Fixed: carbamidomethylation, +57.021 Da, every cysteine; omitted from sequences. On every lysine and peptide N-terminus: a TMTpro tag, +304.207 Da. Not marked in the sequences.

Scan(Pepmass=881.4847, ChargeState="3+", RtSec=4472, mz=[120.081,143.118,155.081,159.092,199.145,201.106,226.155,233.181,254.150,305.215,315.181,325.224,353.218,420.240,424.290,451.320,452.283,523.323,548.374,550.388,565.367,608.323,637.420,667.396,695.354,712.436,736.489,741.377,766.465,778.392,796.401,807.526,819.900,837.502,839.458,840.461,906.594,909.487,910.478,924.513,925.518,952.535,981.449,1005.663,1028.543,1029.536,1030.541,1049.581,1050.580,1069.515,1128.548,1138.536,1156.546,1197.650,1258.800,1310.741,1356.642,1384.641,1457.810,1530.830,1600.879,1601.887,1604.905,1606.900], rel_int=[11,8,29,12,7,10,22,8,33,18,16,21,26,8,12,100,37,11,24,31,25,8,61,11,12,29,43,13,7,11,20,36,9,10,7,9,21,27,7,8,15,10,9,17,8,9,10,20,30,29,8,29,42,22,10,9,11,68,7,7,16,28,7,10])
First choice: DTSSTLCSPMPGVVVAVSVK
Posterior probability: 99%
Modifications: only the fixed ones; Elemental formula: C102[13C]14H198N24[15N]4O36S2; Precursor mass error: +0.3 ppm; Cleavages seen: 15 of 19; Protein: Propionyl-CoA carboxylase alpha chain, mitochondrial (Pcca, Q91ZA3); Position in protein: 653-672; Precursor neutral mass: 2641.432 Da; Stretches of unproven order: T2-S3, P9-M10, P11-V13
Fragment ions: 155.081 is internal PG | 199.145 is internal VV | 254.150 is internal PGV | 305.215 is whole tag | 353.218 is internal PGVV | 420.240 is b1 | 451.320 is y1 | 452.283 is internal PGVVV | 523.323 is internal PGVVVA | 550.388 is y2 | 608.323 is b3 | 637.420 is y3 | 695.354 is b4 | 736.489 is y4 | 778.392 is b5-H2O | 796.401 is b5 | 807.526 is y5 | 906.594 is y6 | 909.487 is b6 | 1005.663 is y7 | 1069.515 is b7 | 1128.548 is a8 | 1138.536 is b8-H2O | 1156.546 is b8 | 1258.800 is y10 | 1356.642 is a10 | 1384.641 is b10

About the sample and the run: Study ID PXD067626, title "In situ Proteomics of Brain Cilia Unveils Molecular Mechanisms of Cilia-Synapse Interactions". Origin (species): Mus musculus. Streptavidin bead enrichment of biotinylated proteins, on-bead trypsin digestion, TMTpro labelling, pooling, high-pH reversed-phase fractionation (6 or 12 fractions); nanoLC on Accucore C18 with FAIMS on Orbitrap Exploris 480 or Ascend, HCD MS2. The digest was prepared with trypsin. Frag. method: HCD.